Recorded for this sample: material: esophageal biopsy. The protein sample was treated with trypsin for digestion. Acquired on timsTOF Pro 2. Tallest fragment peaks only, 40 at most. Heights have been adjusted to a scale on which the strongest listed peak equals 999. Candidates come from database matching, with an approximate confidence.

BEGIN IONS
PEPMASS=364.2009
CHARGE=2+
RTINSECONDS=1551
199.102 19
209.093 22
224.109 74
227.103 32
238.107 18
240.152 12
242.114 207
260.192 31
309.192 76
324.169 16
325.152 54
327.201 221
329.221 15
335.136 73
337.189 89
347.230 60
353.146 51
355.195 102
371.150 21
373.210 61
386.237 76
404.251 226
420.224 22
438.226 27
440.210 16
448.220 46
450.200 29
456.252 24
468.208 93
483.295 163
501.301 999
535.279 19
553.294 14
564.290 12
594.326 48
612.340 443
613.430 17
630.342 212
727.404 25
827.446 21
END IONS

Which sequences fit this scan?
- PEPGSIK - 99%

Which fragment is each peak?
209.093 (b2-H2O) | 227.103 (b2) | 242.114 (int PGS) | 260.192 (y2) | 329.221 (y3-H2O) | 347.230 (y3) | 355.195 (p-H2O++) | 386.237 (y4-H2O) | 404.251 (y4) | 440.210 (a5) | 450.200 (b5-H2O) | 468.208 (b5) | 483.295 (y5-H2O) | 501.301 (y5) | 612.340 (y6-H2O) | 630.342 (y6)

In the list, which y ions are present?
y2, y3, y4, y5 and y6.

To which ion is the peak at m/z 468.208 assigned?
m/z 468.208 = b5; the first 5 residues (PEPGS), charge 1+.